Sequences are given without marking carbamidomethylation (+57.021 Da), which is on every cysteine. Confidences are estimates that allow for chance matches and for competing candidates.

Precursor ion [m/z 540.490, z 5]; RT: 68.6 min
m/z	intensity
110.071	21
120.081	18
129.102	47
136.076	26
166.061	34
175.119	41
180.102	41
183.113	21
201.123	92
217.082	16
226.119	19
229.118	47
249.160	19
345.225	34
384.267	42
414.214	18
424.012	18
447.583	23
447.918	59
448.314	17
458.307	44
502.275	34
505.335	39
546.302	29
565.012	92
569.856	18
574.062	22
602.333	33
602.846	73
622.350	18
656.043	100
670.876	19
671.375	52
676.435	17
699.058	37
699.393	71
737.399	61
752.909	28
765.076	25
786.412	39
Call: LDLM(+15.99)DEGTDARDVLENKLLPLRR
Confidence: almost certain, 99%
Molecular formula: C114H196N34O39S
Calculated monoisotopic mass: 2697.4120 Da
Intensity explained: 47%
Measured neutral mass: 2697.414 Da
Order not shown by the fragments: L1-D2, G7-D9, A10-L14, L18-R22
Annotation:
mz,ion
175.12,y1
384.27,y6++
448.31,y7++
505.34,y8++
569.86,y9++
565.01,y14+++
656.04,y17+++
699.06,y18+++
737.40,y19+++
786.41,y20+++
229.12,b2
201.12,a2
217.08,int(TD)
699.39,y18+++ 13C

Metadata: The sample was obtained from Homo sapiens. Recorded for this sample: clinical group: histologically normal; time: adult; material: frontal cortex; extract: basic reversed-phase peptide fractionation; method: basic reversed-phase fractionation, LTQ Orbitrap Elite; fraction: 03. For digestion, trypsin was used. Precursor fragmentation: HCD.